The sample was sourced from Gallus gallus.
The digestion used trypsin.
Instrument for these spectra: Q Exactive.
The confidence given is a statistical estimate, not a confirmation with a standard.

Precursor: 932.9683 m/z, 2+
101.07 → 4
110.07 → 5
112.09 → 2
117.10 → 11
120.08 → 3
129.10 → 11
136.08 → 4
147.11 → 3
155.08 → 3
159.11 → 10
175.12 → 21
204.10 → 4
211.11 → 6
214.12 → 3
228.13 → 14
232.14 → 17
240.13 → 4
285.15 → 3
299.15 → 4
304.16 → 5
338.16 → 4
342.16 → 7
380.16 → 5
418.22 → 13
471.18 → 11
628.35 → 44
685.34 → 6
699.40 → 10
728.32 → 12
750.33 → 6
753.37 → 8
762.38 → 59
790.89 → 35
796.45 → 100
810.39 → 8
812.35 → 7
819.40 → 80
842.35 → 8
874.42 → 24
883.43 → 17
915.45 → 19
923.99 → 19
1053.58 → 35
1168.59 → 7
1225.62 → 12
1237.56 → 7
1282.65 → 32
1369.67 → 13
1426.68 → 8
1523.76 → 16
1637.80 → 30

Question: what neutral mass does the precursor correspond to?
It comes to 1863.922 Da, via (m/z − 1.00728) × 2.

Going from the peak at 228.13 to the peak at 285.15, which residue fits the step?
Gap 57.02: glycine (G), residue mass 57.02.

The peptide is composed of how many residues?
Number of residues: 19.

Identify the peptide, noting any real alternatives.
VQGGPGSGGDEKPAPLWGR, 99%

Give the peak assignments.
- 101.07: imm. Q
- 112.09: imm. R-NH3
- 155.08: int(GP)
- 175.12: y1
- 211.11: b2-NH3
- 228.13: b2
- 232.14: y2
- 285.15: b3
- 418.22: y3
- 471.18: int(PGSGGD)
- 628.35: y5
- 685.34: y13++
- 699.40: y6
- 753.37: y15-H2O++
- 762.38: y15++
- 790.89: y16++
- 796.45: y7
- 810.39: y17-H2O++
- 812.35: b10
- 819.40: y17++
- 874.42: y18-H2O++
- 883.43: y18++
- 1053.58: y9
- 1168.59: y10
- 1225.62: y11
- 1237.56: b14
- 1282.65: y12
- 1369.67: y13
- 1426.68: y14
- 1523.76: y15
- 1637.80: y17

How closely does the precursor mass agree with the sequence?
Calculated m/z: 932.9687; error: -0.4 ppm.

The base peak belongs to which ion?
m/z 796.45 corresponds to y7, i.e. the last 7 residues (PAPLWGR), charge 1+.

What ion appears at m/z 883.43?
For m/z 883.43, the assignment is y18++: the last 18 residues (QGGPGSGGDEKPAPLWGR), charge 2+.

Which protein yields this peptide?
26S proteasome non-ATPase regulatory subunit 2 (PSMD2, A0A8V0YQY8), residues 12 to 30 (not unique: other genes encoding it, 2).